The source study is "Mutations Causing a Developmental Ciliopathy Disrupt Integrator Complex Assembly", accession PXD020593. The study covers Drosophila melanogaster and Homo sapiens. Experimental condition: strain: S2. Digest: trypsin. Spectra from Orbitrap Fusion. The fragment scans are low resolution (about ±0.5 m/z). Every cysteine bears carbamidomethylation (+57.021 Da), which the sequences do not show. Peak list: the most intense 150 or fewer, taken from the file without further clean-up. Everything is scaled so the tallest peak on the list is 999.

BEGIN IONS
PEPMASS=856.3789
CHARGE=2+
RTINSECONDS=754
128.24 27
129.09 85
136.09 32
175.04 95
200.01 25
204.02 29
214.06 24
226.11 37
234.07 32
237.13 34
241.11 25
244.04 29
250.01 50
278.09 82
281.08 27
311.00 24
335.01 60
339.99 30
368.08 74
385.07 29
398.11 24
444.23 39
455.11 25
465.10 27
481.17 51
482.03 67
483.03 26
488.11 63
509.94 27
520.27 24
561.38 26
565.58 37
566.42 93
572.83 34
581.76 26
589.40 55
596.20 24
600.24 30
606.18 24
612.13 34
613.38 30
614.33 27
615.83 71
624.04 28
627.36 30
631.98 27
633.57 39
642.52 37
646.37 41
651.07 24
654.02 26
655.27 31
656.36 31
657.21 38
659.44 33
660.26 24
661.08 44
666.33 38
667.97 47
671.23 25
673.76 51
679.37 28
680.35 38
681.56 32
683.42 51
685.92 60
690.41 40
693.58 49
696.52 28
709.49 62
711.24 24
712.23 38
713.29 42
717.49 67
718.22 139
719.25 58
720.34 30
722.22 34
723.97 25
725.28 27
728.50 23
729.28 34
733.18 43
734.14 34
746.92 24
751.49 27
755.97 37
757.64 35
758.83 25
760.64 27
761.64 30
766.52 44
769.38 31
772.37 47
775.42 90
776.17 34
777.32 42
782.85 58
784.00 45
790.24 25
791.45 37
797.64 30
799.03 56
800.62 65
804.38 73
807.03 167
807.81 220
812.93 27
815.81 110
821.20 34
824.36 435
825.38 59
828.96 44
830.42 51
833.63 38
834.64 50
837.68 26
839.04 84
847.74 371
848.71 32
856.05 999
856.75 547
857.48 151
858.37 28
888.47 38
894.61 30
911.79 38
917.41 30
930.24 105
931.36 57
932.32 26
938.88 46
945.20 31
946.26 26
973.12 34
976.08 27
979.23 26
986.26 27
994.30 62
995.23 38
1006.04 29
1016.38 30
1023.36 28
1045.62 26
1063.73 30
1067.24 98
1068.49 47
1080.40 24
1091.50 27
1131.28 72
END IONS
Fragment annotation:
mz,ion
175.04,y1 +R
488.11,y4 +QQG
1131.28,y9
615.83,y10^2 +V
278.09,b2 +NY
335.01,b3 +G
482.03,b4 +F
214.06,y2-H2O
465.10,b4-NH3
250.01,a2
718.22,y6 or b6
847.74,precursor-H2O^2
483.03,b4+i
Match: NYGFVHM[Oxidation]ETEQQGR, probability 0.99
Elemental formula: C72H106N22O25S
Precursor mass error: +0.7 ppm
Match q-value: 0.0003
Source protein: RNA-binding protein lark (lark, Q94901)
Observed mass: 1710.743 Da